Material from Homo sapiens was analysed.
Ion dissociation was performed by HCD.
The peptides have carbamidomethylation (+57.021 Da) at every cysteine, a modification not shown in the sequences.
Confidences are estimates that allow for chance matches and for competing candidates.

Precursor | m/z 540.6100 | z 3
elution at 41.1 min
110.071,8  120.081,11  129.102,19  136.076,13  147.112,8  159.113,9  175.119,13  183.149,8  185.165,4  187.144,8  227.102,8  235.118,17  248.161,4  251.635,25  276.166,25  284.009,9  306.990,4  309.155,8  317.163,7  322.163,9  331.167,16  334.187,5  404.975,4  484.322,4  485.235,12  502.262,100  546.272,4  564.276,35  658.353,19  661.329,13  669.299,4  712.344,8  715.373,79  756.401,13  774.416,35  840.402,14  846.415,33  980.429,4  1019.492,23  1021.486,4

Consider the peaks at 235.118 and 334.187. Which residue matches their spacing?
Delta = 99.069; match: valine (V) (residue mass 99.068).

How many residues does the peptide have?
15 residues.

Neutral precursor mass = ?
Neutral mass: 1618.808 Da; formula: (m/z − 1.00728) × 3.

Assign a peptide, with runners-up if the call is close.
* PHVTEPLMGGVPETR | firm, 99%

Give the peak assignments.
110.071 [immonium H], 175.119 [y1], 227.102 [EP internal], 235.118 [b2], 251.635 [y4²⁺], 276.166 [y2], 322.163 [b6-H2O²⁺], 331.167 [b6²⁺], 334.187 [b3], 485.235 [y4-NH3], 502.262 [y4], 546.272 [b5-H2O], 564.276 [b5], 658.353 [y6], 661.329 [b6], 715.373 [y7], 756.401 [b7-H2O], 774.416 [b7], 846.415 [y8], 1019.492 [b10]

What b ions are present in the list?
b2, b3, b5, b6, b7 and b10.

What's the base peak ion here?
The ion observed at m/z 502.262 is y4. It represents the last 4 residues (PETR), charge 1+.